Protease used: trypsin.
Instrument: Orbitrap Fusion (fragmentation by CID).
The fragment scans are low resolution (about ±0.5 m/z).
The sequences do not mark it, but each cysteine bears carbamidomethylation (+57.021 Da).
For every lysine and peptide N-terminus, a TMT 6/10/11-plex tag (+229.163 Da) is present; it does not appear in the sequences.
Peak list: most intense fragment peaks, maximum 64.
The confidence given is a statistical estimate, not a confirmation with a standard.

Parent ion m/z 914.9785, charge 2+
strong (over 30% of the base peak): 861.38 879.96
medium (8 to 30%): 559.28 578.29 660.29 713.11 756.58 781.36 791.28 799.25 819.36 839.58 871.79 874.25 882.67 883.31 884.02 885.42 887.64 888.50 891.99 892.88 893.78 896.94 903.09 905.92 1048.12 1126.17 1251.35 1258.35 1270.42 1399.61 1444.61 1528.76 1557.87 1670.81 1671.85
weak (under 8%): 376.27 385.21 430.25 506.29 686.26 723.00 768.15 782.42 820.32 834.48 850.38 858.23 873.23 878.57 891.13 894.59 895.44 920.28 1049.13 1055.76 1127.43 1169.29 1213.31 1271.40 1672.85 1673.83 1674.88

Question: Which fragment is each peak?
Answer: 385.21 is y3; 781.36 is y6; 1270.42 is y10; 1399.61 is y11; 1528.76 is y12; 430.25 is b2; 559.28 is b3; 660.29 is b4; 791.28 is b5; 920.28 is b6; 1258.35 is b9; 1444.61 is b10; 1557.87 is b11; 1127.43 is b8-H2O; 905.92 is p-H2O²⁺; 782.42 is y6 M+1; 1271.40 is y10 M+1

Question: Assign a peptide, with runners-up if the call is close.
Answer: AEETMEQPLWIPR [0.99]

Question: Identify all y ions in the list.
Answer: y3, y6, y10, y11 and y12.